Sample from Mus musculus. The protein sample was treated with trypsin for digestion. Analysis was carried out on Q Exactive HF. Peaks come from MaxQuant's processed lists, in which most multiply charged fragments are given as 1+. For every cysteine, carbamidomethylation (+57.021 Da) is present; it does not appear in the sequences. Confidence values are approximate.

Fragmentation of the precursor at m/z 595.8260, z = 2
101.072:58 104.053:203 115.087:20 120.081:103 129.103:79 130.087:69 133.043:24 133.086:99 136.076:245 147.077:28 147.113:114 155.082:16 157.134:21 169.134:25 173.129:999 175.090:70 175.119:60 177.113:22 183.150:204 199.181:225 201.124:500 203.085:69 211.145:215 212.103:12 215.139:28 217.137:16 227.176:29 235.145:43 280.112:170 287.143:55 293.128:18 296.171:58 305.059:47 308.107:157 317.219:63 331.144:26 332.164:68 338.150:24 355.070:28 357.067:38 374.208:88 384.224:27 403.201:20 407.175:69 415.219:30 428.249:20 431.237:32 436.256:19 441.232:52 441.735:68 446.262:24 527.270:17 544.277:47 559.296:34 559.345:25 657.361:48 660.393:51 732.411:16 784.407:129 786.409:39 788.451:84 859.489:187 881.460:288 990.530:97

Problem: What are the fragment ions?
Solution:
y1 +K: 147.113
y3 +AV: 317.219
y4 +E: 446.262
y5 +L: 559.345
y6 +T: 660.393
y7 +Q: 788.451
y8 +A: 859.489
y9 +M: 990.530
b2 +SL: 201.124
b3 +M: 332.164
b4 +A: 403.201
y1-H2O: 129.103
y1-NH3: 130.087
y4-H2O: 428.249
a2: 173.129
internal MA-CO: 175.090
internal MA: 203.085
internal TL: 215.139
internal MAQ: 331.144
internal TLEA: 415.219
immonium Q: 101.072
immonium M: 104.053

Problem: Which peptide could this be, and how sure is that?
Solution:
#1 SLMAQTLEAVK (0.99)

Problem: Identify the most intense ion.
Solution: The identity of the m/z 173.129 peak is a2: the first 2 residues (SL), charge 1+, minus CO.

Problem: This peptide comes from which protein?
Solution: Small ribosomal subunit protein uS7m (Mrps7, Q80X85), residues 109 to 119.

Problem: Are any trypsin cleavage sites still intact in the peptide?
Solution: No, none.

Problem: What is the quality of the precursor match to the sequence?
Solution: The expected m/z is 595.8261, making the error -0.2 ppm.